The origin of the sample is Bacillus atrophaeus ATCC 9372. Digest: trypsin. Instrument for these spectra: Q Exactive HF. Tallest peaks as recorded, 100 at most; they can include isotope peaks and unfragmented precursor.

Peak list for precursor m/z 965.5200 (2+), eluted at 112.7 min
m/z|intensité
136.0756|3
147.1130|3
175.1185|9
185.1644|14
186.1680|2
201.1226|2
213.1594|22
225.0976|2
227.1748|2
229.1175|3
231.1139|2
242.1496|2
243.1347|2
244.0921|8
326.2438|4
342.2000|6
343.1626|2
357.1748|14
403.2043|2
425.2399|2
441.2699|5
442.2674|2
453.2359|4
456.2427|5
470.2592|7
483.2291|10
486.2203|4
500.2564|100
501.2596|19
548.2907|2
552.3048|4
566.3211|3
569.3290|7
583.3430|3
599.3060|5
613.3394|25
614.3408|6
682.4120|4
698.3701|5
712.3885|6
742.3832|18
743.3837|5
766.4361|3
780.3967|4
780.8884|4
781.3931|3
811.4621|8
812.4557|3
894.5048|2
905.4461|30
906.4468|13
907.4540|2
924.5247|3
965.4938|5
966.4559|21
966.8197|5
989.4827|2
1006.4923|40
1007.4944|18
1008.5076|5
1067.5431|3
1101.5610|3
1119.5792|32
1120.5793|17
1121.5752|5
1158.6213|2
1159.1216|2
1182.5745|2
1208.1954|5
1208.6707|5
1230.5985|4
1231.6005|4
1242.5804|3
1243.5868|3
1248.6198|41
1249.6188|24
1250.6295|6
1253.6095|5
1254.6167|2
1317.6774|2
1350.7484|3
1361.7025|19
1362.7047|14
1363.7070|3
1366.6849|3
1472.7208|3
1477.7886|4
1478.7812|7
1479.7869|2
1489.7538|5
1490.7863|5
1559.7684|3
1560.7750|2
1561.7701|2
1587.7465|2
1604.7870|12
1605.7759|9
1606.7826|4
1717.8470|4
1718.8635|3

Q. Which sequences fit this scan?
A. VLLDQLELTYEIPNNR (prob. 0.99)

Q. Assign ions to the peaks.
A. 136.0756 = Y immonium; 175.1185 = y1; 185.1644 = a2; 186.1680 = a2+i; 201.1226 = internal LD-CO; 213.1594 = b2; 227.1748 = internal LL; 229.1175 = internal LD; 242.1496 = internal QL; 243.1347 = internal LE; 244.0921 = internal DQ; 326.2438 = b3; 342.2000 = internal LLD; 357.1748 = internal LDQ; 403.2043 = y3; 441.2699 = b4; 470.2592 = internal LLDQ; 483.2291 = y4-NH3; 486.2203 = internal DQLE; 500.2564 = y4; 501.2596 = y4+i; 552.3048 = b5-NH3; 569.3290 = b5; 613.3394 = y5; 614.3408 = y5+i; 682.4120 = b6; 742.3832 = y6; 743.3837 = y6+i; 811.4621 = b7; 905.4461 = y7; 906.4468 = y7+i; 907.4540 = y7+2i; 1006.4923 = y8; 1007.4944 = y8+i; 1101.5610 = y9-H2O; 1119.5792 = y9; 1120.5793 = y9+i; 1121.5752 = y9+2i; 1230.5985 = y10-H2O; 1231.6005 = y10-H2O+i; 1248.6198 = y10; 1249.6188 = y10+i; 1250.6295 = y10+2i; 1361.7025 = y11; 1362.7047 = y11+i; 1363.7070 = y11+2i; 1489.7538 = y12; 1604.7870 = y13